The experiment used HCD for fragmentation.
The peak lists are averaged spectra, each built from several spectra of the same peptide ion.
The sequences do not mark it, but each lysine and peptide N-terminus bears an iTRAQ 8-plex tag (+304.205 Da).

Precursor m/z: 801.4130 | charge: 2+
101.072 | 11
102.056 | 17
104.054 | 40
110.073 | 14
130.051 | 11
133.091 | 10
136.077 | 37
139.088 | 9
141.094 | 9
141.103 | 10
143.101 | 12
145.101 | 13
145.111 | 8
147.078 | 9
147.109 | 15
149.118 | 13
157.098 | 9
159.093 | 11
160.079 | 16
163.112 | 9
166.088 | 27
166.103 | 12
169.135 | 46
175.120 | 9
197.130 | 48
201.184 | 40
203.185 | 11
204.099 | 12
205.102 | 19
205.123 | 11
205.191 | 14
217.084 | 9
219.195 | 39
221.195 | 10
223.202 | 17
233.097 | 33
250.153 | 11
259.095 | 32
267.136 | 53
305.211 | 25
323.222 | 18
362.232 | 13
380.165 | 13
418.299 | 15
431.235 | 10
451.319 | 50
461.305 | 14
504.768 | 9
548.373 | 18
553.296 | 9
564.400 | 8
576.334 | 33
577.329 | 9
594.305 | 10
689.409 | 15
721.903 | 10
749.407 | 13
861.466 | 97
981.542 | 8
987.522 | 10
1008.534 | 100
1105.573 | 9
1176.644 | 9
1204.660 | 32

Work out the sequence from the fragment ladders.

The neutral mass is 1600.811 Da for the 2+ precursor at m/z 801.4130.

y series, read from the C-terminus, beginning at water plus a proton (19.018):
y1 166.088: +147.070 = F
y2 267.136: +101.048 = T
y 594.305: +327.169 = a stretch that the mass alone does not identify
Gap between the last y ion and the whole peptide (MH+): 1007.51 = a stretch that the mass alone does not identify

b-ion ladder, read starting at the N-terminus, from a single proton (1.007):
b1 362.232: +361.225 = G with the terminal +304.21
b2 461.305: +99.073 = V
b3 576.334: +115.029 = D
b4 689.409: +113.075 = L/I
b6 861.466: +172.057 = a gap, perhaps D + G
b7 1008.534: +147.068 = F
b8 1105.573: +97.039 = P
b9 1204.660: +99.087 = V
MH+ - H2O - last b ion: 379.15 = a stretch that the mass alone does not identify

Joining the ladders at b 1204.660 and y 267.136: 131.03 = M

Putting the steps together: GVDL(172.057 Da)FPVMTF. This is not a full sequence. L stands for leucine or isoleucine, which have the same mass.

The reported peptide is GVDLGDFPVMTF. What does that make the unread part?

GD accounts for the 172.057 gap (calc. 172.048).
Peptide mass: 1600.811 Da (calculated).

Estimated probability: 99%
What each peak is:
b(7): 1008.534
b(6): 861.466
y(2): 267.136
immonium M: 104.054
b(3): 576.334
b(9): 1204.660
y(1): 166.088
cleaved tag: 305.211
b(4): 689.409
b(2): 461.305
y(3)-H2O: 380.165
b(1): 362.232
y(5): 594.305
b(8): 1105.573
b(3) 13C: 577.329